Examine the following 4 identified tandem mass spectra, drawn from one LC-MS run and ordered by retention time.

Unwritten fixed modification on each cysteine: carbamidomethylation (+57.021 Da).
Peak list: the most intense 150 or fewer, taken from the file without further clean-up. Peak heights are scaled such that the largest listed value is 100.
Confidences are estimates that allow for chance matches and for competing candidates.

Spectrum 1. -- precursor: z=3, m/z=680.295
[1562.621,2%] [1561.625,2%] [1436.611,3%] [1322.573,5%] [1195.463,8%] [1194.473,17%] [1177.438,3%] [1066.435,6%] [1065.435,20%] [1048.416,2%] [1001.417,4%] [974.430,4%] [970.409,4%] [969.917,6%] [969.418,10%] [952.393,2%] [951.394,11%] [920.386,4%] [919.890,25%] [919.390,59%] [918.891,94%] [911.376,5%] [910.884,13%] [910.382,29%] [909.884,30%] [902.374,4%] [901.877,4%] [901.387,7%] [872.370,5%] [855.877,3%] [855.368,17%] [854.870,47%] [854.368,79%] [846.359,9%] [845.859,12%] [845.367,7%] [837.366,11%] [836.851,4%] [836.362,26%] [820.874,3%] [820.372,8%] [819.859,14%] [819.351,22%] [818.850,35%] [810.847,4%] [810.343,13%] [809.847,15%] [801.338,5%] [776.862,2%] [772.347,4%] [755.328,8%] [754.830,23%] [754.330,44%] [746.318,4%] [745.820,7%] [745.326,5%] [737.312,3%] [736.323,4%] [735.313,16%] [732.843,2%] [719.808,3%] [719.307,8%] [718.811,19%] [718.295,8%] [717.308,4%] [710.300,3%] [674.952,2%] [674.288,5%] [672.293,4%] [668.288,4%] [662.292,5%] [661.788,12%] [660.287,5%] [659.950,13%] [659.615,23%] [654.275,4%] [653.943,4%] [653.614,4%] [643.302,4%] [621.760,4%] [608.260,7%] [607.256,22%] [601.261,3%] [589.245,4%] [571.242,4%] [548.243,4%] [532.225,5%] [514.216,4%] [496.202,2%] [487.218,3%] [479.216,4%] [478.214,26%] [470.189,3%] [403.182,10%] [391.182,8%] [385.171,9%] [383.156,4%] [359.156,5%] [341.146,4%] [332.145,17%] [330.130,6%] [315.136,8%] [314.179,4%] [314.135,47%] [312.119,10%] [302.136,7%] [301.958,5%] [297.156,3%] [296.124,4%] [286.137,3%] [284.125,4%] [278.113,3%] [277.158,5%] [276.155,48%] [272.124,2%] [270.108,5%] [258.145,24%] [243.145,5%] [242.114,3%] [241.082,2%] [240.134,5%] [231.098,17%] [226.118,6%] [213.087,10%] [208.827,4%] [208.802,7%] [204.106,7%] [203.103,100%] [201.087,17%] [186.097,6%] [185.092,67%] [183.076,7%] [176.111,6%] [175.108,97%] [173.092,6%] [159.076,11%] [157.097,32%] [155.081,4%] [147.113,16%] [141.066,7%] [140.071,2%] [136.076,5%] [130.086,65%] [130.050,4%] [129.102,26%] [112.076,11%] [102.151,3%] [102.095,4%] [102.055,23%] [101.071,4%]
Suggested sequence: TTEAEANKENDTQESDEK
Confidence: confident
Modified residues: none | Bond coverage: 17 of 17 | Observed mass: 2037.863 Da
Peak labels:
- 101.071: immonium Q
- 102.055: immonium E
- 129.102: y1-H2O
- 130.086: y1-NH3
- 147.113: y1
- 173.092: EA-CO internal
- 175.108: a2
- 176.111: a2 isotope
- 183.076: EA-H2O internal
- 185.092: b2-H2O
- 186.097: b2-H2O isotope
- 201.087: EA internal
- 203.103: b2
- 204.106: b2 isotope
- 231.098: y4-NH3^2+
- 243.145: NK internal
- 258.145: y2-H2O
- 272.124: AEA internal
- 276.155: y2
- 277.158: y2 isotope
- 284.125: TEA-H2O internal
- 302.136: TEA internal
- 312.119: EAE-H2O internal
- 314.135: b3-H2O
- 315.136: b3-H2O isotope
- 330.130: EAE internal
- 332.145: b3
- 359.156: y6-H2O^2+
- 385.171: b4-H2O
- 391.182: y3
- 403.182: b4
- 478.214: y4
- 479.216: y4 isotope
- 487.218: KEND internal
- 514.216: b5-H2O
- 532.225: b5
- 589.245: y5-H2O
- 607.256: y5
- 608.260: y5 isotope
- 661.788: y11^2+
- 662.292: y11^2+ isotope
- 674.288: precursor-H2O^3+
- 710.300: y12-NH3^2+
- 717.308: b7
- 718.295: y6-NH3
- 718.811: y12^2+
- 719.307: y12^2+ isotope
- 719.808: y12^2+ 2nd isotope
- 735.313: y6
- 736.323: y6 isotope
- 745.326: y13-H2O^2+
- 745.820: y13-NH3^2+
- 746.318: y13-NH3^2+ isotope
- 754.330: y13^2+
- 754.830: y13^2+ isotope
- 755.328: y13^2+ 2nd isotope
- 809.847: y14-H2O^2+
- 810.343: y14-H2O^2+ isotope
- 810.847: y14-H2O^2+ 2nd isotope
- 818.850: y14^2+
- 819.351: y14^2+ isotope
- 819.859: y14^2+ 2nd isotope
- 836.362: y7
- 837.366: y7 isotope
- 845.367: y15-H2O^2+
- 845.859: y15-NH3^2+
- 846.359: y15-NH3^2+ isotope
- 854.368: y15^2+
- 854.870: y15^2+ isotope
- 855.368: y15^2+ 2nd isotope
- 855.877: y15^2+ 3rd isotope
- 909.884: y16-H2O^2+
- 910.382: y16-H2O^2+ isotope
- 910.884: y16-H2O^2+ 2nd isotope
- 918.891: y16^2+
- 919.390: y16^2+ isotope
- 919.890: y16^2+ 2nd isotope
- 920.386: y16^2+ 3rd isotope
- 951.394: y8
- 952.393: y8 isotope
- 969.418: y17^2+
- 969.917: y17^2+ isotope
- 1065.435: y9
- 1066.435: y9 isotope
- 1177.438: y10-NH3
- 1194.473: y10
- 1322.573: y11
- 1436.611: y12

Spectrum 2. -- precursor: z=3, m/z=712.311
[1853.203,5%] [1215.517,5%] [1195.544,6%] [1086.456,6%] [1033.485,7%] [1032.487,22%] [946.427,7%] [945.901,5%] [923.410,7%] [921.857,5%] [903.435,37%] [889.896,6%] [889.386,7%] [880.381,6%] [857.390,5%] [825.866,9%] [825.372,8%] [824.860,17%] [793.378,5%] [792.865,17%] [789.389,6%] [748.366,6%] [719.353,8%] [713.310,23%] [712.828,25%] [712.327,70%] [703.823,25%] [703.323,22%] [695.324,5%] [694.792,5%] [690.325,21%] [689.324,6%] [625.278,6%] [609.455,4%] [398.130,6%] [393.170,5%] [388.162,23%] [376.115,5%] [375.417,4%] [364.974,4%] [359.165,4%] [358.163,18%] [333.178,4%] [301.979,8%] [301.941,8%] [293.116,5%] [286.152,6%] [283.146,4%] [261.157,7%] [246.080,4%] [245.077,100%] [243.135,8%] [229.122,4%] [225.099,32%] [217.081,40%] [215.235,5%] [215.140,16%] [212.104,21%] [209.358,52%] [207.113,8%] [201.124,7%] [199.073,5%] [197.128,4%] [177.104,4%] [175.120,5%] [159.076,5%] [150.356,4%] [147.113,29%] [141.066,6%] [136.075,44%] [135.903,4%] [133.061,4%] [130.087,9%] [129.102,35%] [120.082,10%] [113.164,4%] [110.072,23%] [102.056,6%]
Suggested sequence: DELESAM[+15.9949]KEYGM[+15.9949]GDEASIK
Confidence: probable
Modified residues: oxidation on M7 and oxidation on M12 | Bond coverage: 7 of 18 | Observed mass: 2133.911 Da
Peak labels:
- 102.056: immonium E
- 129.102: y1-H2O
- 130.087: y1-NH3
- 136.075: immonium Y
- 147.113: y1
- 201.124: y4-NH3^2+
- 217.081: a2
- 245.077: b2
- 246.080: b2 isotope
- 358.163: b3
- 359.165: b3 isotope
- 719.353: y7
- 792.865: y15-CH4SO^2+
- 824.860: y15^2+
- 880.381: y16-H2O^2+
- 889.386: y16^2+
- 889.896: y16^2+ isotope
- 923.410: y9
- 1215.517: y11
Likely co-fragmented peptide: GTAYENVEDLGEK [z=2] - b2 159.076, y3 333.178, y6 690.325, y8 903.435, y9 1032.487, y10 1195.544

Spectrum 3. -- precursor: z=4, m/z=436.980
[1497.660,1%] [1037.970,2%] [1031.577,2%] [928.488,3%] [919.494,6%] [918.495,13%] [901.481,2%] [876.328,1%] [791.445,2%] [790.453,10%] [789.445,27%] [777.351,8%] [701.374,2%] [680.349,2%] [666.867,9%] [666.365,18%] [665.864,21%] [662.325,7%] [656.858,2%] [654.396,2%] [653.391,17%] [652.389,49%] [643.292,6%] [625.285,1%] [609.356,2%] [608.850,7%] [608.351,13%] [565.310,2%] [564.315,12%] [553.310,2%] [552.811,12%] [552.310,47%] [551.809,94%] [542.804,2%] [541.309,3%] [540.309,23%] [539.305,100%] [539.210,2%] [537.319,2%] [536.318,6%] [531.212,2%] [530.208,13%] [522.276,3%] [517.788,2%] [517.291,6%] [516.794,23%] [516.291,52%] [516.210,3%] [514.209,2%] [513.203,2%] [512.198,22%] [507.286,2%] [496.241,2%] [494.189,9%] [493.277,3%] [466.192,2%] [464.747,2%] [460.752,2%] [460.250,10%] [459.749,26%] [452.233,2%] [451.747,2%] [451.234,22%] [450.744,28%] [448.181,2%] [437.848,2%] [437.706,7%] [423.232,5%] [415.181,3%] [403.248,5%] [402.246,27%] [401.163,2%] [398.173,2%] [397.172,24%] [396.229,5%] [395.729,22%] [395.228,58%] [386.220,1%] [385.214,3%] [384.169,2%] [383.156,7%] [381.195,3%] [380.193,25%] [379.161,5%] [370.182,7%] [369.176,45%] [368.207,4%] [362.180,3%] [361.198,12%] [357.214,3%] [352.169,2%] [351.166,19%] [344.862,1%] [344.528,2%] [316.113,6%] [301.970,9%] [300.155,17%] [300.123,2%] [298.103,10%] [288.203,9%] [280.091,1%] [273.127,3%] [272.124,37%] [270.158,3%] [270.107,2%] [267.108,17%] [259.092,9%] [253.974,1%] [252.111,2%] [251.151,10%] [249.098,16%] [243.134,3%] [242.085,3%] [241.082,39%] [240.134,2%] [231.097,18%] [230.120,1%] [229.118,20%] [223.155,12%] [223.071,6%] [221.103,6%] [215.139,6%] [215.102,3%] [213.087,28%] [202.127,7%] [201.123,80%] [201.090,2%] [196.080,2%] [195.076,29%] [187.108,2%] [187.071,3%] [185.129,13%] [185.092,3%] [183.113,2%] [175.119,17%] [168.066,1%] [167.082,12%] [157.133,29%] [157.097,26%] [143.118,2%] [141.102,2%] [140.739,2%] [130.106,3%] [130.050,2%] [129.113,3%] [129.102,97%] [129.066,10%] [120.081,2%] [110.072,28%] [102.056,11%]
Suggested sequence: EEGVDIALEHIHNIR
Confidence: confident
Modified residues: none | Bond coverage: 13 of 14 | Observed mass: 1743.891 Da
Peak labels:
- 102.056: a1
- 110.072: immonium H
- 129.102: GV-CO internal
- 129.113: immonium R
- 130.106: GV-CO internal isotope
- 157.097: GV internal
- 157.133: IA-CO internal
- 175.119: y1
- 185.129: IA internal
- 187.071: EG internal
- 187.108: VD-CO internal
- 201.123: DI-CO internal
- 202.127: DI-CO internal isotope
- 215.102: VD internal
- 215.139: LE-CO internal
- 223.155: HI-CO internal
- 229.118: DI internal
- 230.120: DI internal isotope
- 231.097: a2
- 241.082: b2-H2O
- 242.085: b2-H2O isotope
- 243.134: LE internal
- 249.098: EH-H2O internal
- 251.151: HI internal
- 252.111: HN internal
- 259.092: b2
- 267.108: EH internal
- 270.158: y4^2+
- 272.124: GVD internal
- 273.127: GVD internal isotope
- 288.203: y2
- 298.103: b3-H2O
- 300.155: DIA internal
- 316.113: b3
- 344.528: y8^3+
- 344.862: y8^3+ isotope
- 362.180: LEH-H2O internal
- 368.207: y9^3+
- 380.193: LEH internal
- 381.195: LEH internal isotope
- 385.214: y3-NH3
- 386.220: y3-NH3 isotope
- 395.228: y6^2+
- 395.729: y6^2+ isotope
- 396.229: y6^2+ 2nd isotope
- 397.172: b4-H2O
- 398.173: b4-H2O isotope
- 401.163: EGVD internal
- 402.246: y3
- 403.248: y3 isotope
- 415.181: b4
- 450.744: y7-H2O^2+
- 451.234: y7-NH3^2+
- 459.749: y7^2+
- 460.250: y7^2+ isotope
- 460.752: y7^2+ 2nd isotope
- 493.277: LEHI internal
- 507.286: y8-H2O^2+
- 512.198: b5-H2O
- 513.203: b5-H2O isotope
- 516.291: y8^2+
- 516.794: y8^2+ isotope
- 517.291: y8^2+ 2nd isotope
- 517.788: y8^2+ 3rd isotope
- 522.276: y4-NH3
- 530.208: b5
- 531.212: b5 isotope
- 539.305: y4
- 540.309: y4 isotope
- 541.309: y4 2nd isotope
- 542.804: y9-H2O^2+
- 551.809: y9^2+
- 552.310: y9^2+ isotope
- 552.811: y9^2+ 2nd isotope
- 553.310: y9^2+ 3rd isotope
- 608.351: y10^2+
- 608.850: y10^2+ isotope
- 609.356: y10^2+ 2nd isotope
- 625.285: b6-H2O
- 643.292: b6
- 652.389: y5
- 653.391: y5 isotope
- 654.396: y5 2nd isotope
- 656.858: y11-H2O^2+
- 665.864: y11^2+
- 666.365: y11^2+ isotope
- 666.867: y11^2+ 2nd isotope
- 789.445: y6
- 790.453: y6 isotope
- 918.495: y7
- 919.494: y7 isotope
- 1031.577: y8

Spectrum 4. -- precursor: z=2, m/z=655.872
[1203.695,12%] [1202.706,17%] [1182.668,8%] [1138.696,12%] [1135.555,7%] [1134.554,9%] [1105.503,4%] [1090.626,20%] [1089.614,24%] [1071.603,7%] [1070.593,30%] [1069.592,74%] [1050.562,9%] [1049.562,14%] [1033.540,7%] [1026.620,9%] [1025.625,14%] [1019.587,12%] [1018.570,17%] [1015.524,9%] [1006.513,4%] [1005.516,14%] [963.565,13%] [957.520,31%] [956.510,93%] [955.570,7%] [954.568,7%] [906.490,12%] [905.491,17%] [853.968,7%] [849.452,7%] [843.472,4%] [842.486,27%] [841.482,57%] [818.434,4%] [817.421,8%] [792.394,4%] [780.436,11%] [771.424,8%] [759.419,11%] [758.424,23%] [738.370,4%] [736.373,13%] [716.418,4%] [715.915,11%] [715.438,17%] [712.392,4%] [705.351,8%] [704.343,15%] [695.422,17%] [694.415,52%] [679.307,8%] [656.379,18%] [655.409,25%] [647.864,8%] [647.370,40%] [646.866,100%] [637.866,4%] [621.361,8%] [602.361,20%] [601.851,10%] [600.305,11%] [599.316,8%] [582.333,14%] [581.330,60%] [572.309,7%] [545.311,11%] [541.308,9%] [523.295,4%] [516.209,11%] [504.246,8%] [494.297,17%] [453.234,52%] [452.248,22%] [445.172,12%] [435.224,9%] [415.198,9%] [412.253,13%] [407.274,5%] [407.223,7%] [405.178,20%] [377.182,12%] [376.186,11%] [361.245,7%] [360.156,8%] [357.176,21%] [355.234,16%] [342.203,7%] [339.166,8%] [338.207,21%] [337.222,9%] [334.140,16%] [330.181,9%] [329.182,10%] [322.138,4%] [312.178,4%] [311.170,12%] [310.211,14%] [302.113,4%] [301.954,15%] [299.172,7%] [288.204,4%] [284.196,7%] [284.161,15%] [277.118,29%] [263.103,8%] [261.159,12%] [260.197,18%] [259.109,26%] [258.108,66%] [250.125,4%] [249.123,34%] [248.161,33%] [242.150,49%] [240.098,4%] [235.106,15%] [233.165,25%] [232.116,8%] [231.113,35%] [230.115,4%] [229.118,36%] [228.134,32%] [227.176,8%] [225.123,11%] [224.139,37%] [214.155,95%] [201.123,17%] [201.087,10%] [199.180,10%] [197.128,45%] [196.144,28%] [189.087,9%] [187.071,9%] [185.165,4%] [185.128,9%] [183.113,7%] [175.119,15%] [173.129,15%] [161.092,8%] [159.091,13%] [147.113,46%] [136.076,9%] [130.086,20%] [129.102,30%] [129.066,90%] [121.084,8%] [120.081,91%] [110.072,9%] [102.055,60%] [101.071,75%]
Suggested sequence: QLIDFLSSFIK
Confidence: confident
Modified residues: none | Bond coverage: 9 of 10 | Observed mass: 1309.729 Da
Peak labels:
- 101.071: a1
- 120.081: immonium F
- 121.084: immonium F isotope
- 129.102: y1-H2O
- 130.086: y1-NH3
- 147.113: y1
- 173.129: LS-CO internal
- 183.113: LS-H2O internal
- 199.180: LI-CO internal
- 201.123: LS internal
- 214.155: a2
- 224.139: b2-H2O
- 225.123: b2-NH3
- 227.176: LI internal
- 229.118: ID internal
- 233.165: FL-CO internal
- 235.106: SF internal
- 242.150: b2
- 260.197: y2
- 261.159: FL internal
- 263.103: DF internal
- 322.138: SSF internal
- 337.222: b3-H2O
- 338.207: b3-NH3
- 342.203: LID internal
- 355.234: b3
- 376.186: IDF internal
- 435.224: FLSS internal
- 452.248: b4-H2O
- 453.234: b4-NH3
- 494.297: y4
- 581.330: y5
- 582.333: y5 isotope
- 599.316: b5-H2O
- 600.305: b5-NH3
- 646.866: precursor-H2O^2+
- 647.370: precursor-H2O^2+ isotope
- 694.415: y6
- 695.422: y6 isotope
- 841.482: y7
- 842.486: y7 isotope
- 956.510: y8
- 957.520: y8 isotope
- 1033.540: b9-H2O
- 1069.592: y9
- 1070.593: y9 isotope
- 1071.603: y9 2nd isotope
- 1182.668: y10

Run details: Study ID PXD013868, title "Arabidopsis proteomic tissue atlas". Biological source: Arabidopsis thaliana. Sample conditions: strain: Columbia-0; genotype: wild type. Protease for the digest: trypsin. These are HCD spectra acquired on Q Exactive HF.